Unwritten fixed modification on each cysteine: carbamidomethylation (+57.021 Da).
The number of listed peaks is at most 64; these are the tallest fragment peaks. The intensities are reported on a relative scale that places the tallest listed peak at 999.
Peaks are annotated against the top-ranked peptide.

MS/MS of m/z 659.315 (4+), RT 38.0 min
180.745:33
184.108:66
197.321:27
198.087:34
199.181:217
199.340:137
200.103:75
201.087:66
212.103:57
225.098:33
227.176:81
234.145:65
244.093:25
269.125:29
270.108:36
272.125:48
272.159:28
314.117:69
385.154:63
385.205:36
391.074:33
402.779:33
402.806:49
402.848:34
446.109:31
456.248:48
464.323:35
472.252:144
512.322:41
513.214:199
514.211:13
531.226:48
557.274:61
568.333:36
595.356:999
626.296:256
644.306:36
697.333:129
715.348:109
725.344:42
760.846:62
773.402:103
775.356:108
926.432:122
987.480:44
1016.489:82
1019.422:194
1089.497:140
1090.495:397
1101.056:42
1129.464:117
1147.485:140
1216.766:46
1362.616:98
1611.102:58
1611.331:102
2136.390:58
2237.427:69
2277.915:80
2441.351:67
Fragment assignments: y2 (234.15), int. AAE (272.13), int. SLA (272.16), b3-NH3 (314.12), b4-NH3 (385.15), int. AAEL (385.21), y4 (472.25), b5-H2O (513.21), b5 (531.23), b6-H2O (626.30), b6 (644.31), b7-H2O (697.33), b7 (715.35), y14^2+ (760.85), y7 (775.36), y9 (1019.42), y10-H2O (1129.46), y10 (1147.49), y12 (1362.62)
Sequences that fit:
1. QMAAELAAQSLASSKQDETSDTHSK, probability 90%
Modified residues: none
Elemental formula: C106H176N32O44S
Calculated monoisotopic mass: 2633.2239 Da
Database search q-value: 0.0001
Order not shown by the fragments: Q1-E5, A8-L11, A12-S13, S14-K15, D17-E18, T19-D21, T22-H23, S24-K25

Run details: Material from Schistosoma mansoni was analysed. The peptides come from proteins digested with trypsin.